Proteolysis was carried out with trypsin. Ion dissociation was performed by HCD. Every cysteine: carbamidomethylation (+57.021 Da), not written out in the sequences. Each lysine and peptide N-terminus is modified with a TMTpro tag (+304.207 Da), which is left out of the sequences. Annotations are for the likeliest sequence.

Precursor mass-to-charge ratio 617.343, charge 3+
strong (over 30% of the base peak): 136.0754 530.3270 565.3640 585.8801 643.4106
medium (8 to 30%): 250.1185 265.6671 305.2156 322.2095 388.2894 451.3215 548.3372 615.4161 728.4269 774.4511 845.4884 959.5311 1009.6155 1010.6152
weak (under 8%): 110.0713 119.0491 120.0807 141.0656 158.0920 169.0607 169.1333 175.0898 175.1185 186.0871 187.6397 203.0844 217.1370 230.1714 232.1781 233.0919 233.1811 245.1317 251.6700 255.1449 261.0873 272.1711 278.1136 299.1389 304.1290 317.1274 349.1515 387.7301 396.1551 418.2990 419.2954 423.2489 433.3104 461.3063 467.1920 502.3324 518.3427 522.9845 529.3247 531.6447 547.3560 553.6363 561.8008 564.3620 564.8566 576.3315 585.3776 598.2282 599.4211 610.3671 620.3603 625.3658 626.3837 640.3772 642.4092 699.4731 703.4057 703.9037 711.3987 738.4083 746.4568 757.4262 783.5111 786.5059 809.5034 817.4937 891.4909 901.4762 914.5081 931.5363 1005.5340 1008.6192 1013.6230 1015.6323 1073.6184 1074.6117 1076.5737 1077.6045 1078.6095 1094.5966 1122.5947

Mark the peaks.
y1+ +K = 451.32 | y2+ +N = 565.36 | y3+ +Y = 728.43 | y4+ +Y = 891.49 | y5+ +N = 1005.53 | y6+ +A = 1076.57 | b2+ +PQ = 530.33 | b3+ +L = 643.41 | b4+ +M = 774.45 | b5+ +A = 845.49 | b6+ +N = 959.53 | b7+ +Y = 1122.59 | y1-H2O+ = 433.31 | y2-H2O+ = 547.36 | y2-NH3+ = 548.34 | y3-NH3+ = 711.40 | b3-NH3+ = 626.38 | b4-NH3+ = 757.43 | a2+ = 502.33 | a3+ = 615.42 | a4+ = 746.46 | a5+ = 817.49 | a6+ = 931.54 | a7+ = 1094.60 | internal-AN-CO = 158.09 | internal-MA-CO = 175.09 | internal-AN = 186.09 | internal-MA = 203.08 | internal-LM-CO = 217.14 | internal-LM = 245.13 | internal-NY-CO = 250.12 | internal-NY = 278.11 | internal-MAN = 317.13 | internal-ANY = 349.15 | imm. Y = 136.08 | whole tag = 305.22

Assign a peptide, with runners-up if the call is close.
PQLMANYYNK
Confidence: 0.99

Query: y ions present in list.
y1, y2, y3, y4, y5 and y6.

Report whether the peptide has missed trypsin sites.
No missed sites.

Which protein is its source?
Eukaryotic translation initiation factor 3 subunit A (EIF3A, Q14152), residues 269 to 278.

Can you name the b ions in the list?
b2, b3, b4, b5, b6 and b7.